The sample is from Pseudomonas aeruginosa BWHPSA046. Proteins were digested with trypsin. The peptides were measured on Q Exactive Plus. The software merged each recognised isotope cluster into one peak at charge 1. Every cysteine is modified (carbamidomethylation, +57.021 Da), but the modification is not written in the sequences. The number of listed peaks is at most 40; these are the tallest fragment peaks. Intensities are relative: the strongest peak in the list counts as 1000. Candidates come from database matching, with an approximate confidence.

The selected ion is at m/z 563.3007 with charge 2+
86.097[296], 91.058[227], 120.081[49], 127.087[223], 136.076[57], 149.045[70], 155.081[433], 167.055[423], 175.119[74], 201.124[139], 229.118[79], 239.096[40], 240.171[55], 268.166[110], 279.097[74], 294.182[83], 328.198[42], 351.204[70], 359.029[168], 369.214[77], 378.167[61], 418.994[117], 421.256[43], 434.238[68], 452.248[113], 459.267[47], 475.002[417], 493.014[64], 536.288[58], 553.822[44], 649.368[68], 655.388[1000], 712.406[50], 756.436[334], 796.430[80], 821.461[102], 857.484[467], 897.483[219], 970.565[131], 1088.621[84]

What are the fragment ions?
175.119 [y1], 421.256 [y3], 536.288 [y4], 649.368 [y5], 796.430 [y6], 897.483 [y7], 229.118 [b2], 201.124 [a2], 86.097 [imm(L/I)], 120.081 [imm(F)]

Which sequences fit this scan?
VETFLDVFR 99%

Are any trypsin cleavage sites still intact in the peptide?
There are none.

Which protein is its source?
Reductase (GNQ20_12550, A0A6A9K096), residues 112 to 120 (other genes whose proteins hold it: 8).

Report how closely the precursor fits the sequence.
theoretical_mz=563.3006; error=+0.2 ppm.